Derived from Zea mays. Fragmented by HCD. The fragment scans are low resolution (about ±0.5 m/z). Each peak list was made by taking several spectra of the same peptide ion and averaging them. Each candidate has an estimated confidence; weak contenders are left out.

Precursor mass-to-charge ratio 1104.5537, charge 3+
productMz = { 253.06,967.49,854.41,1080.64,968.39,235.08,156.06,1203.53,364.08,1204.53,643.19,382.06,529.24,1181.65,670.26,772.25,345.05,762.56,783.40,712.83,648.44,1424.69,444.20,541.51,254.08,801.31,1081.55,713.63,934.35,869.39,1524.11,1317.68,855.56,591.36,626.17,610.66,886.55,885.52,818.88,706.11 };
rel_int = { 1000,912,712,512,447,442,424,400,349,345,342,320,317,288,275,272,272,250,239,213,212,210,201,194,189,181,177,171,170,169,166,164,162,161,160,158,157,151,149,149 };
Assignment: KANLQDLAILTGGEVITEELGM(+15.99)NLENFEPH
Conf.: 0.99
Mods: oxidation on M22
Theoretical neutral mass: 3310.6391 Da
Cleavages seen: 19 of 29
From protein: Chaperonin CPN60-1, mitochondrial (CPN60I, P29185)
Position in protein: 319-348
Order taken from the database: K1-D6, E19-L20, G21-L24
Fragment ions: 156.06 is y(1)+; 253.06 is y(2)+; 382.06 is y(3)+; 529.24 is y(4)+; 643.19 is y(5)+; 772.25 is y(6)+; 1203.53 is y(10)+; 670.26 is b(6)+; 783.40 is b(7)+; 854.41 is b(8)+; 967.49 is b(9)+; 1080.64 is b(10)+; 1181.65 is b(11)+; 591.36 is b(11)++; 648.44 is b(13)++; 1424.69 is b(14)+; 712.83 is b(14)++; 762.56 is b(15)++; 818.88 is b(16)++; 869.39 is b(17)++; 934.35 is b(18)++; 235.08 is y(2)-H2O+; 364.08 is y(3)-H2O+; 626.17 is y(5)-NH3+; 855.56 is b(8)+ iso1; 968.39 is b(9)+ iso1; 1081.55 is b(10)+ iso1; 1204.53 is y(10)+ iso1